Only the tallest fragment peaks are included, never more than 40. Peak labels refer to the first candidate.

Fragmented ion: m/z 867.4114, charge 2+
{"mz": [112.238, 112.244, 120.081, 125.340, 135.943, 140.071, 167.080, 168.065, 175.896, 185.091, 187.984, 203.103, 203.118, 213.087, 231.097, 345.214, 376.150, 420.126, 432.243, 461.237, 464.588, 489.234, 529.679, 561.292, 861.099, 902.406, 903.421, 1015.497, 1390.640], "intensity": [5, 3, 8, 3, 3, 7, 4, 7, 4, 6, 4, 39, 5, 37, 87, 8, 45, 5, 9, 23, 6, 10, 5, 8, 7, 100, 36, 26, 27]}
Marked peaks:
345.214,y(3) +PTK
432.243,y(4) +S
561.292,y(5) +E
902.406,y(8) +PED
1015.497,y(9) +L
1390.640,y(12) +PDY
231.097,b(2) +TE
213.087,b(2)-18
203.103,a(2)
167.080,internal-SP-18
185.091,internal-SP
376.150,internal-PDY
489.234,internal-LPDY
Top hit: TELPDYLPEDESPTK (0.99)
PTMs: none; Monoisotopic mass: 1732.8043 Da; Mass error: +2.3 ppm; Matched intensity: 75%; Protein's organism: Homo sapiens; Residues the ladder does not order: T1-E2, P4-Y6, P8-D10, P13-K15

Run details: Source species: Homo sapiens. Fragmented by HCD.